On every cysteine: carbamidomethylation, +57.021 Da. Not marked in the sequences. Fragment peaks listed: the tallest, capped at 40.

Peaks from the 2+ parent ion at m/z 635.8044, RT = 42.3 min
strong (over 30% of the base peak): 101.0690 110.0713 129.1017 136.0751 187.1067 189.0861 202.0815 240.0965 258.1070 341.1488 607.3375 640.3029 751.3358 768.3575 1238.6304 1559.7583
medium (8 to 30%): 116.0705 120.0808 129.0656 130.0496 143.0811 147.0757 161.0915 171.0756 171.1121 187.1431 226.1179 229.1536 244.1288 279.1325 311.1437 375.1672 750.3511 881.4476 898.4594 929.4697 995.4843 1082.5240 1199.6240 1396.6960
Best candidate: STSNIQDALHGQ (prob. 0.99)
PTMs: none; Chemical formula: C51H83N17O21; Calculated monoisotopic mass: 1269.5949 Da; Precursor mass error: -0.5 ppm; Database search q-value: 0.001; From protein: PDZ and LIM domain protein 3 (Pdlim3, O70209); Protein's organism: Mus musculus
Assigned peaks:
101.0690  imm. Q
110.0713  imm. H
129.0656  y1-H2O
130.0496  y1-NH3
147.0757  y1
161.0915  a2
171.0756  b2-H2O
189.0861  b2
258.1070  b3-H2O
640.3029  y6
750.3511  y7-H2O
751.3358  y7-NH3
768.3575  y7
881.4476  y8
995.4843  y9
1082.5240  y10

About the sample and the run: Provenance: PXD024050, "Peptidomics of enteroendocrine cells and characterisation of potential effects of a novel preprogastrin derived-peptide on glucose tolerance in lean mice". Species sampled: Mus musculus. The peptides were analyzed without enzymatic digestion. The instrument was Q Exactive.